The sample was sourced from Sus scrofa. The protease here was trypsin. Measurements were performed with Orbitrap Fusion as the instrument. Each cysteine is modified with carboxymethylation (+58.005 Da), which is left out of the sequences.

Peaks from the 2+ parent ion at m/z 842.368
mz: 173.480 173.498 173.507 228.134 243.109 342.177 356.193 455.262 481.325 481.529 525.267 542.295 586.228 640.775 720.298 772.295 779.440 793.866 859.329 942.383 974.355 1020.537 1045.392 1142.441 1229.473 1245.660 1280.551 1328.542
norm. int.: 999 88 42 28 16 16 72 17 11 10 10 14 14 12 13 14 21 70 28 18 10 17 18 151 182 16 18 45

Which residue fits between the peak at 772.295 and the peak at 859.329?
Peak-to-peak difference 87.034; matches serine (S), residue mass 87.032.

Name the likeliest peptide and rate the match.
- LNQVSPADSGEYSCR | secure

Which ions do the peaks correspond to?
[(228.134, "b2"), (342.177, "internal-NQV"), (356.193, "b3"), (455.262, "b4"), (525.267, "b5-NH3"), (542.295, "b5"), (586.228, "y4"), (720.298, "y13-NH3^2+"), (772.295, "y6"), (859.329, "y7"), (974.355, "y8"), (1045.392, "y9"), (1142.441, "y10"), (1229.473, "y11"), (1328.542, "y12")]

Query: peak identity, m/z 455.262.
What appears at m/z 455.262 is b4, namely the first 4 residues (LNQV), charge 1+.